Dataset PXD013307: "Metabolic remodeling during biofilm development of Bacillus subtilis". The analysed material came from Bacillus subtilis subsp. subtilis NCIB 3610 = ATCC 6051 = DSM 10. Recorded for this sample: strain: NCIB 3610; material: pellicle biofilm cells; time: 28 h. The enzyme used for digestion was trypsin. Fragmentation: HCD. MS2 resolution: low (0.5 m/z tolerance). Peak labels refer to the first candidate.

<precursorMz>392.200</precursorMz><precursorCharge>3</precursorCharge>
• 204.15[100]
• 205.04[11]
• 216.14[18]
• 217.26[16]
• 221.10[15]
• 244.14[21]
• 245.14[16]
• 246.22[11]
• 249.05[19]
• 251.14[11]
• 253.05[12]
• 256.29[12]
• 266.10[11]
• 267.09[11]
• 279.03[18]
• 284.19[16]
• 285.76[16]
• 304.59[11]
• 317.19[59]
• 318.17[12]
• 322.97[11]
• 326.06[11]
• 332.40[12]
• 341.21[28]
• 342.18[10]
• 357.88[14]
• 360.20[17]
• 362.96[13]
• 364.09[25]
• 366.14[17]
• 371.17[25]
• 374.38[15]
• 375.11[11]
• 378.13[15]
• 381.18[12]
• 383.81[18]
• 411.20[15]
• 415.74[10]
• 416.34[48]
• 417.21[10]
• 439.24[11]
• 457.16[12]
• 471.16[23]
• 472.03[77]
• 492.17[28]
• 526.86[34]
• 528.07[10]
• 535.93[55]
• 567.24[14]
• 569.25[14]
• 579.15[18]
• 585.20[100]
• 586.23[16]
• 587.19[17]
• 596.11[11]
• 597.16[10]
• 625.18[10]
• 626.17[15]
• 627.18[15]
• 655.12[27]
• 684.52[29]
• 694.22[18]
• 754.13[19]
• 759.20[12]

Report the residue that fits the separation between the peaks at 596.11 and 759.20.
The spacing comes out at 163.09. That corresponds to tyrosine (Y), residue mass 163.06.

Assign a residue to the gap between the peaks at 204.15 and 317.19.
The spacing comes out at 113.04. That corresponds to leucine or isoleucine (L/I), residue mass 113.08.

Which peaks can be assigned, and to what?
204.15 = y2 +GK; 317.19 = y3 +I; 694.22 = y6 +DYV; 216.14 = b2 +SQ; 596.11 = b5 +QHD; 759.20 = b6 +Y; 416.34 = y4 or y7++

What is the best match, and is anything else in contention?
SQQHDYVIGK
Match confidence: 0.99

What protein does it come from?
Putative TrmH family tRNA/rRNA methyltransferase YacO (yacO, Q06753), residues 2 to 11.

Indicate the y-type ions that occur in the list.
y2, y3 and y6.

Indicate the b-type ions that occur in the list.
b2, b5 and b6.